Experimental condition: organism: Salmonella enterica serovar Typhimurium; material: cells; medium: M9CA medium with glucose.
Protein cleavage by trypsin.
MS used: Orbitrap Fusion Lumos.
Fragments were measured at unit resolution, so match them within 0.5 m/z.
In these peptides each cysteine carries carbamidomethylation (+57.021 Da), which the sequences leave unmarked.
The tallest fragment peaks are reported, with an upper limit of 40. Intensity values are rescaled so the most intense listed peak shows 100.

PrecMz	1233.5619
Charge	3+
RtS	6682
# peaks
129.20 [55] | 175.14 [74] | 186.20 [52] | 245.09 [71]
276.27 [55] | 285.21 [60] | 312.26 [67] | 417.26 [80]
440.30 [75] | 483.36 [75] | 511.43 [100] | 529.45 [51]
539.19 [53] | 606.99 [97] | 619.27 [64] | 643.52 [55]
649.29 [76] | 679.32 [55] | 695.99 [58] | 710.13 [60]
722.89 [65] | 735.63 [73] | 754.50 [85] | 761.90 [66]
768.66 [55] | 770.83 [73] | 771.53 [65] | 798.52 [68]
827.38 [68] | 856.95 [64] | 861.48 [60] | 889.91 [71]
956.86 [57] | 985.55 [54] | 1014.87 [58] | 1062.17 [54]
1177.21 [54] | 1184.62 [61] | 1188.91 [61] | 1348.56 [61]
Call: NAVMVAHYYTDPEIQQLAEETGGCISDSLEMAR [0.60]
Precursor neutral mass: 3697.664 Da
Explained peaks:
ion	m/z
y1	175.14
y5	619.27
y9(2+)	511.43
y28(3+)	1062.17
b2	186.20
b3	285.21